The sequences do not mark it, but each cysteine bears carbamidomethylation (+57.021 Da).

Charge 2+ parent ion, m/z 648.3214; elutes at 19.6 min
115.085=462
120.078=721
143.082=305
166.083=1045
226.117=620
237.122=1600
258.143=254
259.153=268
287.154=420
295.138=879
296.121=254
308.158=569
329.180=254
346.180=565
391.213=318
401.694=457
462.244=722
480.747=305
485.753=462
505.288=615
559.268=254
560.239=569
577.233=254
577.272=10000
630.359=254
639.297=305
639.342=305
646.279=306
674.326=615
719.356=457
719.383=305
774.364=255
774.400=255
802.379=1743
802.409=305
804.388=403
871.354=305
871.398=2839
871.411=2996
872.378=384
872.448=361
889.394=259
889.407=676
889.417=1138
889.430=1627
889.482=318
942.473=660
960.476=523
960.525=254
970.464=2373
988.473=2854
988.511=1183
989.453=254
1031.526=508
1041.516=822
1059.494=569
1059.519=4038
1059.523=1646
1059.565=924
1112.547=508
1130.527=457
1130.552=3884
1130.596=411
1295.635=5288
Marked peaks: 166.083 [y1]; 237.122 [y2]; 308.158 [y3]; 719.383 [y7]; 391.213 [b3]; 462.244 [b4]; 577.272 [b5]; 674.326 [b6]; 802.379 [b7]; 401.694 [b7^2]; 889.417 [b8]; 988.473 [b9]; 1059.523 [b10]; 1130.552 [b11]; 287.154 [b2-17]; 559.268 [b5-18]; 560.239 [b5-17]; 871.411 [b8-18]; 872.378 [b8-17]; 970.464 [b9-18]; 485.753 [b9-18^2]; 1041.516 [b10-18]; 1112.547 [b11-18]; 960.476 [a9]; 1031.526 [a10]; 1295.635 [parent]; 115.085 [int. AA-28]; 143.082 [int. AA]; 226.117 [int. PQ]; 258.143 [int. SVA]; 329.180 [int. SVAA]; 120.078 [imm F]
Peptide call: RFSADPQSVAAF [99%]
Elemental formula: C58H86N16O18; Calculated monoisotopic mass: 1294.6306 Da; Precursor error: -1.8 ppm; Order not fixed by the main ion series: R1-S3

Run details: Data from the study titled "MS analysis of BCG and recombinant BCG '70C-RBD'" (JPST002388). Sample conditions: organism: Mycobacterium bovis BCG; medium: Sauton medium; extract: SDS-PAGE gel band, in-gel trypsin digest. Proteins were proteolysed with trypsin. Acquisition instrument: TripleTOF 5600.